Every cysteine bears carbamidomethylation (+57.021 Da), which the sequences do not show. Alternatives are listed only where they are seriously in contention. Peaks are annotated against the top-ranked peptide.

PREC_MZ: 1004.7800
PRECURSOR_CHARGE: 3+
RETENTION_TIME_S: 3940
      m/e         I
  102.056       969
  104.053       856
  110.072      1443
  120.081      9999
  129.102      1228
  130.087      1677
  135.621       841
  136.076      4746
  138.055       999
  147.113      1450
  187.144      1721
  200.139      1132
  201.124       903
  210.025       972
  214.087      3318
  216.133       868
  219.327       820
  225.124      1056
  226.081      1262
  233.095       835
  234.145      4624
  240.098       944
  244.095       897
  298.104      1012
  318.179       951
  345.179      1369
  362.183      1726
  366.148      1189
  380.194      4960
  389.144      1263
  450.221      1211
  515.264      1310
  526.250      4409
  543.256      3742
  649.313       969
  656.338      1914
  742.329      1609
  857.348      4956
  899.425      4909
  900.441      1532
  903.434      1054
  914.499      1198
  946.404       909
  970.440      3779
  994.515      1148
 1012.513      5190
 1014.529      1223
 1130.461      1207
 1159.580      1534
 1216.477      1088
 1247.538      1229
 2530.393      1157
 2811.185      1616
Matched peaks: y1 +K 147.113, y2 +S 234.145, y4 +YE 526.250, y6 +SE 742.329, y7 +D 857.348, y8 +I 970.440, y10 +NY 1247.538, b3 +EIH 380.194, b4 +Y 543.256, b5 +L 656.338, b7 +QD 899.425, b7 2+ 450.221, b8 +I 1012.513, b9 +F 1159.580, y1-H2O 129.102, y1-NH3 130.087, y2-H2O 216.133, y3-H2O 345.179, b2-H2O 225.124, b3-H2O 362.183, b8-H2O 994.515, a1 102.056, a4 515.264, int. QD 244.095, M immonium 104.053, H immonium 110.072, F immonium 120.081, Y immonium 136.076
Proposed peptides:
1. EIHYLQDIFMAM[Oxidation]EQNYIDSEYESK [55%]
2. EIHYLQDIFM[Oxidation]AMEQNYIDSEYESK [40%]
Localization is not certain.
Protein match: Dynein regulatory complex subunit 2 (CCDC65, Q8IXS2)
Taxon: Homo sapiens
Neutral mass: 3011.318 Da

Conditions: Sample: Homo sapiens. Sample details: material: ejaculated spermatozoa. The digesting enzyme was trypsin. MS2 fragmentation method: HCD.